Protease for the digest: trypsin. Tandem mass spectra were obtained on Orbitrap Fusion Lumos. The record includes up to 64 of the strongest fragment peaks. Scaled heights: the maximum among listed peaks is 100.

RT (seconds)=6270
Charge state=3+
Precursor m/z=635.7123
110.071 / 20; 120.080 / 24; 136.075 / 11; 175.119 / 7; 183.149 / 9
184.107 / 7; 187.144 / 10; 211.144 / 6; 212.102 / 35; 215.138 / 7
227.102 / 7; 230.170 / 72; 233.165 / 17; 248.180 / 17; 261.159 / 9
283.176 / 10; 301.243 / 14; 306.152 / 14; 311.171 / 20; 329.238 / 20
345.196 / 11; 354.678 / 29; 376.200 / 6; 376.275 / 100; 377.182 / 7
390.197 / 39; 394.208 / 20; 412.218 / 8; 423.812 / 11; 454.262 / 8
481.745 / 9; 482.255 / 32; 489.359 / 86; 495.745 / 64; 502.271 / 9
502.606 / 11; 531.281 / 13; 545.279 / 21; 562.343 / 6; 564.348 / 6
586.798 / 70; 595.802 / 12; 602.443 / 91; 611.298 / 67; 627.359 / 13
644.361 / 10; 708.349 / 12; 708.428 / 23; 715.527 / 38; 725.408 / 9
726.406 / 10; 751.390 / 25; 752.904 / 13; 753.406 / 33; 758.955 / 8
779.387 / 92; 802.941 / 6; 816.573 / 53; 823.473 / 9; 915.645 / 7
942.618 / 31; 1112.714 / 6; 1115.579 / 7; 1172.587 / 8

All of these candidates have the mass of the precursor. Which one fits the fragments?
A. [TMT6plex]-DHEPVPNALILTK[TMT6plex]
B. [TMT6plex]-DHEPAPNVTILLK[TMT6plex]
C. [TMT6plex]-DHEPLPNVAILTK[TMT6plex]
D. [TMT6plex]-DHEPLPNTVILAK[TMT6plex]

B
A count of matched b and y ions gives 9 for A, 17 for B, 7 for C and 7 for D.

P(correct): 99%
Peak labels:
ion	m/z
imm. H	110.071
int(PN-28)	184.107
int(TI-28)	187.144
int(PN)	212.102
int(TI)	215.138
int(EP)	227.102
intact tag	230.170
b3^2	306.152
int(PNV)	311.171
b1	345.196
b4^2	354.678
y1	376.275
b5^2	390.197
int(PNVT)	412.218
a2	454.262
b2	482.255
y2	489.359
b7^2	495.745
b8^2	545.279
b9-18^2	586.798
b9^2	595.802
y3	602.443
b3	611.298
b4	708.349
y4	715.527
a5	751.390
b5	779.387
y5	816.573
y6	915.645
b9-18	1172.587